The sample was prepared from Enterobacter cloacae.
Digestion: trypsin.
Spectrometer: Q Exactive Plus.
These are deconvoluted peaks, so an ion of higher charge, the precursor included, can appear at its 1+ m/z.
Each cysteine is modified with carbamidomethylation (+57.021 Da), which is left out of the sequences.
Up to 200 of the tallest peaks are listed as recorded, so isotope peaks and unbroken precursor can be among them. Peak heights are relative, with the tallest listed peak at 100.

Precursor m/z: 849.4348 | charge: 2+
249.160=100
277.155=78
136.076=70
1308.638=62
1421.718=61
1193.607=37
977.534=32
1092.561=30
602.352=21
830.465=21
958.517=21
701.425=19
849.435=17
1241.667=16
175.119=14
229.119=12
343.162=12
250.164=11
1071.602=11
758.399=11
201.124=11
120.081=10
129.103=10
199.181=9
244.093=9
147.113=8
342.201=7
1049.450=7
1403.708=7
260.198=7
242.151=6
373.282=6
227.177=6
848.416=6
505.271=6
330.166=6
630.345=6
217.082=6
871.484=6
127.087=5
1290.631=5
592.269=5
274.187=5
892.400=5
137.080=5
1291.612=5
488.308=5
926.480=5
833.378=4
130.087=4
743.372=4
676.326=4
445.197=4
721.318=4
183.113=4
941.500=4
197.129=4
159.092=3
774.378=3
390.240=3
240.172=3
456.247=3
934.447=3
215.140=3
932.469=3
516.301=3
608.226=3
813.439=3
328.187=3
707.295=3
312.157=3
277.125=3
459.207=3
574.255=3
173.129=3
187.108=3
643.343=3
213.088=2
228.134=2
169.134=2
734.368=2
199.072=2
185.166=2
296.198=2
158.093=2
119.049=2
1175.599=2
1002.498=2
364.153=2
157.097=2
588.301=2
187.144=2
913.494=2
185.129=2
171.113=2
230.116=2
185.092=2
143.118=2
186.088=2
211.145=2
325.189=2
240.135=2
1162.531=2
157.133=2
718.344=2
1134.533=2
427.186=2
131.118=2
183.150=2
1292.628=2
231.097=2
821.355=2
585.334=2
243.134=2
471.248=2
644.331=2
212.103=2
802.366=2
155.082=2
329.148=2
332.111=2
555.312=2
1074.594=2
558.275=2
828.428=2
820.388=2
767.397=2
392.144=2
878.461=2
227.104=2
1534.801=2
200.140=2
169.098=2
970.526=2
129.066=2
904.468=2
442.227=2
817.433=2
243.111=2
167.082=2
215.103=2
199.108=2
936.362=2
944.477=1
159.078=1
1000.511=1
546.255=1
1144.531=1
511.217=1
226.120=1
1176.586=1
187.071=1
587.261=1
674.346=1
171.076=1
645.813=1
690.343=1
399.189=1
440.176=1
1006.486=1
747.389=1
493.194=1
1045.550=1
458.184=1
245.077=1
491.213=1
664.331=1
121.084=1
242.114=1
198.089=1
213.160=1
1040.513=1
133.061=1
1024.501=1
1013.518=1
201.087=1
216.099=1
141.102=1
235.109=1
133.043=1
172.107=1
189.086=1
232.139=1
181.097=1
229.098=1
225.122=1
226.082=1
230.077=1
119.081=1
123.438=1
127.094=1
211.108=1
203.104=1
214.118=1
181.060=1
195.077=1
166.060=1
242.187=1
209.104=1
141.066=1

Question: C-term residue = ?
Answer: Lysine, i.e. K.

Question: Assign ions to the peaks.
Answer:
ion	m/z
Imm-F	120.081
Imm-F iso1	121.084
y1-H2O	129.103
y1-NH3	130.087
Imm-Y	136.076
Imm-Y iso1	137.080
y1	147.113
internal DT-CO	189.086
internal DT-H2O	199.072
internal LL-CO	199.181
internal LD-CO	201.124
internal VN	214.118
internal DT	217.082
internal LL	227.177
internal LD	229.119
internal ND	230.077
y2-H2O	242.187
a2	249.160
a2 iso1	250.164
y2	260.198
b2	277.155
internal LDT-H2O	312.157
internal VND	329.148
internal LDT	330.166
internal DTD	332.111
internal LLD	342.201
internal EVN	343.162
internal TDF	364.153
y3	373.282
b3	390.240
internal DFE	392.144
internal LDTD	445.197
internal NDLL	456.247
y4	488.308
internal DFEV	491.213
internal TDFE	493.194
b4	505.271
b5-H2O	588.301
y5	602.352
y11-H2O²⁺	645.813
y6	701.425
y7-NH3	813.439
y7	830.465
precursor²⁺	849.435
y8	977.534
y9	1092.561
y10-H2O	1175.599
y10-NH3	1176.586
y10	1193.607
y11-H2O	1290.631
y11-NH3	1291.612
y11	1308.638
y12-H2O	1403.708
y12	1421.718
y13	1534.801

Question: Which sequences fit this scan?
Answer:
#1 YLLDTDFEVNDLLK, probability 99%

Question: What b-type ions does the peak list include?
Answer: b2, b3 and b4.